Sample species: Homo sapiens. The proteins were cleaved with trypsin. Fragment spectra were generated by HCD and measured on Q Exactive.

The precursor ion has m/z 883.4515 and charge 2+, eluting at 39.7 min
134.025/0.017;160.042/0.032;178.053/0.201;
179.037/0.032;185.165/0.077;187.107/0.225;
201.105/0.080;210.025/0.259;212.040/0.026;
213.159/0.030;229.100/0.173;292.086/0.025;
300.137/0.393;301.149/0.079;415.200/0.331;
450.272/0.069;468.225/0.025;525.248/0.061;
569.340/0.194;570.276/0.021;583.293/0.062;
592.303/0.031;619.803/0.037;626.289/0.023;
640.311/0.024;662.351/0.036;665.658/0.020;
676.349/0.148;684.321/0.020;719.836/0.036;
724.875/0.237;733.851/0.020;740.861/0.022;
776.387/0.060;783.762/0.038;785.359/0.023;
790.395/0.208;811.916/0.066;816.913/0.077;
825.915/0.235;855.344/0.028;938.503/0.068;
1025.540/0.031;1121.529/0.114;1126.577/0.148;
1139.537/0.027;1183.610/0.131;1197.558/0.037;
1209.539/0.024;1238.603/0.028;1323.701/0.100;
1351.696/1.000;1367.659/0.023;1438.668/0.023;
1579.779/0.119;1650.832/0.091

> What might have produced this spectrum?
IVAERPGTNSTGPAPMAP
Est. probability: 99%

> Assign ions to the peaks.
a2 at 185.165, y2 at 187.107, int PM-28 at 201.105, b2 at 213.159, int PM at 229.100, y3-18 at 300.137, y4 at 415.200, int PAPMA at 468.225, b5 at 569.340, y6 at 583.293, b12^2+ at 592.303, y7 at 640.311, b14^2+ at 676.349, b15^2+ at 724.875, b16^2+ at 790.395, b17-18^2+ at 816.913, b17^2+ at 825.915, b9 at 938.503, b10 at 1025.540, b11 at 1126.577, b12 at 1183.610, y13 at 1197.558, a14 at 1323.701, b14 at 1351.696, b16 at 1579.779, b17 at 1650.832